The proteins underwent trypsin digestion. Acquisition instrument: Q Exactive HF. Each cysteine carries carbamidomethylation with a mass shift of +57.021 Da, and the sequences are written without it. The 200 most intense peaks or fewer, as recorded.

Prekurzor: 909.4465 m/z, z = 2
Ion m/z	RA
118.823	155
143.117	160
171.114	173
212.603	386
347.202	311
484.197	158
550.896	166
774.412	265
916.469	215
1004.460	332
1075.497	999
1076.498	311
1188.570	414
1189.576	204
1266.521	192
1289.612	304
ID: AVGETATIADDQDAITAR
Estimated probability: 90%
Monoisotopic mass: 1816.8803 Da; Precursor mass error: -1.0 ppm; Intensity explained: 73%; Cleavages seen: 7 of 17; Species: Acinetobacter junii; Neutral mass: 1816.878 Da; Order not shown by the fragments: A1-V2, G3-A6, Q12-I15, T16-R18
Identified fragments: 143.117 = a2+; 171.114 = b2+; 347.202 = y3+; 774.412 = y7+; 1004.460 = y9+; 1075.497 = y10+; 1076.498 = y10+ iso1; 1188.570 = y11+; 1189.576 = y11+ iso1; 1289.612 = y12+